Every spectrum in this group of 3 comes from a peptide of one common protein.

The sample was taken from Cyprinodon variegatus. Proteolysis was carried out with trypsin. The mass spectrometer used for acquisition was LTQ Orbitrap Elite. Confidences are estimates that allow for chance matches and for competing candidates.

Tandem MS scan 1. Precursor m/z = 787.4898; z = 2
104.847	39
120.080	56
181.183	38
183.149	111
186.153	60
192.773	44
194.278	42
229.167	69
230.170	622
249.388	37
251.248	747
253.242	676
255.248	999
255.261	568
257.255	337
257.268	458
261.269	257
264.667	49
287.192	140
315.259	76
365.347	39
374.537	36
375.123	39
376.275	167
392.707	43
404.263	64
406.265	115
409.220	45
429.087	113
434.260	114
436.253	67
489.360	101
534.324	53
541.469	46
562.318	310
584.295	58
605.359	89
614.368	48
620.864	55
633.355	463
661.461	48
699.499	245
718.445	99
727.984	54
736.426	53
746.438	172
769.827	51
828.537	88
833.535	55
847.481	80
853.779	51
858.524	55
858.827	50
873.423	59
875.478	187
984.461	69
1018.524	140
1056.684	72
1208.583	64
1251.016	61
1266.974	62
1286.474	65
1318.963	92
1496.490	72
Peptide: (+229.16)-GFQALEPILK(+229.16)
Posterior probability: 99%
Runners-up: nothing close
Fragment ions: 230.17 intact tag; 633.36 b4; 562.32 b3; 699.50 y4; 875.48 b6; 746.44 b5; 376.28 y1; 287.19 b1; 406.27 a2; 434.26 b2; 489.36 y2; 718.45 a5; 605.36 a4; 828.54 y5; 847.48 a6; 120.08 immonium F; 534.32 a3

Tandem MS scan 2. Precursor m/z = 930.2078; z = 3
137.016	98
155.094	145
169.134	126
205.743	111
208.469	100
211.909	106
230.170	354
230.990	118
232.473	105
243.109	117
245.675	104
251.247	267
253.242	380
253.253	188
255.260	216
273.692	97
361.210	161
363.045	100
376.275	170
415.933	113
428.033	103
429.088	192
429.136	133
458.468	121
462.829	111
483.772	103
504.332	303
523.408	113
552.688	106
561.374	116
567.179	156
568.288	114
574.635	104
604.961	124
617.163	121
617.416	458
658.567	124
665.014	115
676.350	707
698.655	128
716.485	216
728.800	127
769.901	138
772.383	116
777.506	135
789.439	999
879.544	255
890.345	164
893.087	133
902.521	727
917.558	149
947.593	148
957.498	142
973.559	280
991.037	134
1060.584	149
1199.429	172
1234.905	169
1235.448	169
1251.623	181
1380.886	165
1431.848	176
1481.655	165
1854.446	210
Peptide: (+229.16)-MISDLIASGIQPVQNLYVLQK(+229.16)
Posterior probability: 99%
Runners-up: nothing close
Fragment ions: 789.44 b5; 902.52 b6; 676.35 b4; 617.42 y3; 230.17 intact tag; 504.33 y2; 973.56 b7; 879.54 y5; 716.49 y4; 376.28 y1; 361.21 b1; 1060.58 b8

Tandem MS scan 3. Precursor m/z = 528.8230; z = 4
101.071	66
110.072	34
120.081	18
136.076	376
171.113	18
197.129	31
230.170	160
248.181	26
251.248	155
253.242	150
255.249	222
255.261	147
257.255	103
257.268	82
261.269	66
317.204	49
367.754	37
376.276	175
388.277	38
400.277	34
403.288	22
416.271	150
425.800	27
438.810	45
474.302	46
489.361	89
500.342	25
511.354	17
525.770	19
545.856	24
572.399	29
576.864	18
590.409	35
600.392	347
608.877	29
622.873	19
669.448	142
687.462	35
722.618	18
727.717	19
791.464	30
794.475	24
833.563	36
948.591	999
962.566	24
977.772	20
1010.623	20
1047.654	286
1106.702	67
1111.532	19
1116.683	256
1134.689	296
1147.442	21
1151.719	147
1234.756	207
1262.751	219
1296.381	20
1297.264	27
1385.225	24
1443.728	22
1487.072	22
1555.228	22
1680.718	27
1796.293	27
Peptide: (+229.16)-FK(+229.16)VDVSQYPTIK(+229.16)
Posterior probability: 99%
Runners-up: nothing close
Fragment ions: 948.59 b4; 136.08 immonium Y; 1134.69 b6; 1047.65 b5; 1116.68 b6-H2O; 1262.75 b7; 1234.76 a7; 376.28 y1; 230.17 intact tag; 669.45 y4-H2O; 489.36 y2; 1106.70 a6; 101.07 immonium Q; 367.75 b2++; 833.56 b3; 590.41 y3; 687.46 y4; 572.40 y3-H2O; 622.87 b7-H2O++; 120.08 immonium F

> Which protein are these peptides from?
Maleylacetoacetate isomerase (A0A3Q2EJS9).

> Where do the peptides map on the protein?
MISDLIASGIQPVQNLYVLQK (102-122), GFQALEPILK (138-147), FKVDVSQYPTIK (176-187).

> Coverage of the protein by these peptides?
covered=43; length=216 residues; coverage=20%